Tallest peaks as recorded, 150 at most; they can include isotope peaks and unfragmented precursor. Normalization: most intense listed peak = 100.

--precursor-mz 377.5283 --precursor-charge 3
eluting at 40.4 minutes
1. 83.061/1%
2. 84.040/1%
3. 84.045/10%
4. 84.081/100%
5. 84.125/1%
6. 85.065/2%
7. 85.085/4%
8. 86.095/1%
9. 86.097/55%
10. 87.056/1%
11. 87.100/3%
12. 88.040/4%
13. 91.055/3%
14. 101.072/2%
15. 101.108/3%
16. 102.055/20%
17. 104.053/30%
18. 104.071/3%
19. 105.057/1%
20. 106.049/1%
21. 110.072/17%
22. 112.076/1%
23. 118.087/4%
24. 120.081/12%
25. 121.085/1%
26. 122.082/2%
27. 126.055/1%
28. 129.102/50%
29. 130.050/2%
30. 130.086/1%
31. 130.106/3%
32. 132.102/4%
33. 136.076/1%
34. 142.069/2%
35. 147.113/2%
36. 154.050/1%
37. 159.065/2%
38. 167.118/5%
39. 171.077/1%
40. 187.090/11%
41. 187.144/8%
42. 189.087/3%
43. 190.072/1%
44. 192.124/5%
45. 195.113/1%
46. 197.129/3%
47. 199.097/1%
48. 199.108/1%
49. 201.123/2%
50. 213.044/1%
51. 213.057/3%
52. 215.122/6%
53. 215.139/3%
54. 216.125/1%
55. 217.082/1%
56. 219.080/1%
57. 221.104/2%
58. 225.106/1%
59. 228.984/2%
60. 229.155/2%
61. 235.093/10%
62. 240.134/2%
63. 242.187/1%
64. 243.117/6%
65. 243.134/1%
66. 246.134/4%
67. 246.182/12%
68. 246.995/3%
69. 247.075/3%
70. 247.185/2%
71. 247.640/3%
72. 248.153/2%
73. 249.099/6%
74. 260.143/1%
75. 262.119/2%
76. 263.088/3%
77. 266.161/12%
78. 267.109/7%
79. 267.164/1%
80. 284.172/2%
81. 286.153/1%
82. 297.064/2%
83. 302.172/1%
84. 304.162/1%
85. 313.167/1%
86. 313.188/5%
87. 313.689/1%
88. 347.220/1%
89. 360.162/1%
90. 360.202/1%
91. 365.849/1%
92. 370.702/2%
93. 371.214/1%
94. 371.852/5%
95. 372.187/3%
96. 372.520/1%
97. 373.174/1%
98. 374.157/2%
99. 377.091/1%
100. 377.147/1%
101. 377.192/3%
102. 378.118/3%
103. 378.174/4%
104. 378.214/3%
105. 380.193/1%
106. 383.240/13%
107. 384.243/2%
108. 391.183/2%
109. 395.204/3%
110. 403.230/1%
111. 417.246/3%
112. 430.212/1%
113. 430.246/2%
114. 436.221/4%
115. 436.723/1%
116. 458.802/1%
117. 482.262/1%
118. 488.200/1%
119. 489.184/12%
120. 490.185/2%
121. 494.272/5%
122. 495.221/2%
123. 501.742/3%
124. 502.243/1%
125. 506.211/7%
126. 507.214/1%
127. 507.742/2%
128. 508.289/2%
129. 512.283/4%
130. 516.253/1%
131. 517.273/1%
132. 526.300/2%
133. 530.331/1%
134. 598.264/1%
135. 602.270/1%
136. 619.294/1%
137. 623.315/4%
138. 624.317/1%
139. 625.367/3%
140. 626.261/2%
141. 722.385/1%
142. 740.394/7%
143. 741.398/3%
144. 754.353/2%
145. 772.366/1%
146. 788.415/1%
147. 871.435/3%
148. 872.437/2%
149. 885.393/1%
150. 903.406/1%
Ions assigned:
84.045 E-18 immonium
84.081 K-17 immonium
85.085 K-17 immonium isotope
86.097 L/I immonium
87.100 L/I immonium isotope
88.040 D immonium
101.108 a1
102.055 E immonium
104.053 M immonium
105.057 M immonium isotope
110.072 H immonium
118.087 y1
187.090 b3-18^2
192.124 y3^2
229.155 y2-17
243.117 b2-17
246.182 y2
247.185 y2 isotope
247.640 y4-18^2
260.143 b2
313.188 y5^2
313.689 y5^2 isotope
360.162 internal MDL
370.702 y6^2
371.852 prec-17^3
372.187 prec-17^3 isotope
372.520 prec-17^3 2nd isotope
373.174 b3-18
374.157 b3-17
377.192 internal EHK-18
378.118 internal MMD
380.193 internal LEH
383.240 y3
384.243 y3 isotope
391.183 b3
395.204 internal EHK
436.221 y7^2
436.723 y7^2 isotope
488.200 b4-18
489.184 b4-17
490.185 b4-17 isotope
494.272 y4-18
495.221 internal DLEH
501.742 y8^2
502.243 y8^2 isotope
506.211 b4
507.214 b4 isotope
508.289 internal LEHK
512.283 y4
602.270 b5-17
619.294 b5
625.367 y5
722.385 y6-18
740.394 y6
741.398 y6 isotope
871.435 y7
872.437 y7 isotope
885.393 b7
Peptide call: KMMDLEHKV
Est. probability: 99%
Runners-up: -
Chemical formula: C48H83N13O14S2 | Monoisotopic mass: 1129.5624 Da | Precursor mass error: +0.6 ppm | Intensity explained: 61% | Bond coverage: 8 of 8 | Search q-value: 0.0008 | From protein: Chromodomain-helicase-DNA-binding protein 7 (CHD7, Q9P2D1) | Species: Homo sapiens | Precursor neutral mass: 1129.563 Da

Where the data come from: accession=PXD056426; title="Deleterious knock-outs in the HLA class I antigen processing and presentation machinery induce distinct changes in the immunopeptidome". The sample was prepared from Homo sapiens. The sample: strain: HAP1; material: cultured cells; extract: HLA class I immunopeptides (W6/32 immunoprecipitation). The samples were not digested with a protease. For these measurements the instrument was Q Exactive HF and fragmentation was done by HCD.